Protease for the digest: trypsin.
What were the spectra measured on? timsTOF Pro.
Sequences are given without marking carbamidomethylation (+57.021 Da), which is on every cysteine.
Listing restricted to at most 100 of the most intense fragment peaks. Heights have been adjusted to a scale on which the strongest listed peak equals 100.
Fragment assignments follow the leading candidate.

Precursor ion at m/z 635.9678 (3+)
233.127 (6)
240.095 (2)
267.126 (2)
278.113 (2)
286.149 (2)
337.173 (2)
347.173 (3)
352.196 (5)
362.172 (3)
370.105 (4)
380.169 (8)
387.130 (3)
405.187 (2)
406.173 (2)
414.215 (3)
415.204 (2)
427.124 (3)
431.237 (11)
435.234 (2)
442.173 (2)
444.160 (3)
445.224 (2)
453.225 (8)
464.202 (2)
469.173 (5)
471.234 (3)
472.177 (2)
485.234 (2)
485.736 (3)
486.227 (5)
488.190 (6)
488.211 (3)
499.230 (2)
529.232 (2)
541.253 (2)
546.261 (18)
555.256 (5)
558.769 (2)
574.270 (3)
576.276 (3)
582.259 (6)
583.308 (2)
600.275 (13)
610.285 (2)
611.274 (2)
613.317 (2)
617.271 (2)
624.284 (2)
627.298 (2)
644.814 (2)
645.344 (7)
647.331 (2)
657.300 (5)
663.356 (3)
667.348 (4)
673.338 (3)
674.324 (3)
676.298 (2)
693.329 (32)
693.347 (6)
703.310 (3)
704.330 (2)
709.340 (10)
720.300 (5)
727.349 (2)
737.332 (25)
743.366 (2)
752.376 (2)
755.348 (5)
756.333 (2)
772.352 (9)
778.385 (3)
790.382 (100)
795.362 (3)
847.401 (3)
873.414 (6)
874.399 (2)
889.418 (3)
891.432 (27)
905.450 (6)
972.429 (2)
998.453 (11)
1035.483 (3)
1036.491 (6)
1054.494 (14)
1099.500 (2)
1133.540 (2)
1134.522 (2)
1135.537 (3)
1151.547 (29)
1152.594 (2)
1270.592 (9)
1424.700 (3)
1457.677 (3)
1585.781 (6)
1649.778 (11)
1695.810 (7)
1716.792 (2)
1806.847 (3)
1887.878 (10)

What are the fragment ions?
{"431.24": "y3", "546.26": "y4", "693.33": "y5", "347.17": "y5(2+)", "790.38": "y6", "891.43": "y7", "1054.49": "y8", "1151.55": "y9", "576.28": "y9(2+)", "644.81": "y10(2+)", "1649.78": "y13", "889.42": "y14(2+)", "755.35": "b6", "286.15": "y2-NH3", "414.22": "y3-NH3", "529.23": "y4-NH3", "676.30": "y5-NH3", "873.41": "y7-H2O", "874.40": "y7-NH3", "1036.49": "y8-H2O", "1133.54": "y9-H2O", "1134.52": "y9-NH3", "1270.59": "y10-H2O", "743.37": "y12-NH3(2+)", "1585.78": "y13-CH4SO", "240.10": "b2-NH3", "387.13": "b3-NH3", "600.28": "b5-H2O", "737.33": "b6-H2O", "499.23": "b8-H2O(2+)", "727.35": "a6", "352.20": "int. TLH", "362.17": "int. M[Oxidation]TL", "488.21": "int. PFDQ"}

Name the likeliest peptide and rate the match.
QQM[Oxidation]TLHPYTPFDQQR
Probability: 99%

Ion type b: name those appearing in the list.
b6.

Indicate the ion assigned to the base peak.
The annotation at m/z 790.382 is y6, which stands for the last 6 residues (PFDQQR), charge 1+.

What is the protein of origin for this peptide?
Complement C3-like (LOC110514149, A0A8K9XYJ8, Oncorhynchus mykiss), residues 476 to 490; it is shared, with other genes numbering 2.